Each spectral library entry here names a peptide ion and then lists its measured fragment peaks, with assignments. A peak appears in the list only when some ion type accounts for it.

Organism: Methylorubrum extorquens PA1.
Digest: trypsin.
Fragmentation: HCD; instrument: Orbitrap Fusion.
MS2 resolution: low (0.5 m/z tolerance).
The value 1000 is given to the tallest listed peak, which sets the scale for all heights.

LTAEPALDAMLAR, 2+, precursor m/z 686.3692
197.1; I=292 b2-H2O
215.2; I=285 b2
246.2; I=25 y2
286.2; I=69 b3
342.3; I=57 y3-NH3
387.3; I=135 a4
397.3; I=158 b4-H2O
415.4; I=124 b4
416.4; I=40 b4 iso1
479.3; I=407 y9^2+
490.4; I=74 y4
561.4; I=120 y5
579.6; I=81 y11^2+
676.5; I=121 y6
783.5; I=35 a8
789.6; I=60 y7
790.6; I=31 y7 iso1
860.5; I=100 y8
861.4; I=57 y8 iso1
957.7; I=1000 y9
958.6; I=199 y9 iso1
1068.7; I=19 y10-H2O
1086.7; I=30 y10
1157.8; I=228 y11
Probability correct: 99%